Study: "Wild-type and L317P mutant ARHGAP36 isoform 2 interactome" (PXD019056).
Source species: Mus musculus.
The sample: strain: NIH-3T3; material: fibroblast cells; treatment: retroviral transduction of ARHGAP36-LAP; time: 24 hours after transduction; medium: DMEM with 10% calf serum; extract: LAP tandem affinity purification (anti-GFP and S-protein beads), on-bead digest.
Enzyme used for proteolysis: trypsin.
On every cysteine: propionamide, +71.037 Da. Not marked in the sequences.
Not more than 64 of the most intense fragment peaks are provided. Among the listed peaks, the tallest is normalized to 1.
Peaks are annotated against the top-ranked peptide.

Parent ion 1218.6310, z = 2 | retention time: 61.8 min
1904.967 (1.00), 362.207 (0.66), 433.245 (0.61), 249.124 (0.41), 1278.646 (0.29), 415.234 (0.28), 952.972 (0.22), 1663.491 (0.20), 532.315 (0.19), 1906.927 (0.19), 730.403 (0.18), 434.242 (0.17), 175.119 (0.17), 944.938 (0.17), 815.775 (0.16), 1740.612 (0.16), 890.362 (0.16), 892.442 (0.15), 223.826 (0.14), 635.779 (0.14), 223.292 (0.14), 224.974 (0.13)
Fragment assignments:
y_1+ 175.119
y_7+ 892.442
y_10+ 1278.646
y_17+ 1904.967
y_17++ 952.972
b_2+ 249.124
b_3+ 362.207
b_4+ 433.245
b_5+ 532.315
b_4-H2O+ 415.234
Best candidate: TFIAVPASNSGLCIVNDELFVR (fairly confident)
Modified residues: only the fixed ones
Formula: C109H174N28O33S
Calculated mass: 2435.2519 Da
Cleavages seen: 7 of 21
Measured neutral mass: 2435.247 Da
Residues whose order the peaks leave open: T1-F2, P6-L12, C13-V15, N16-V21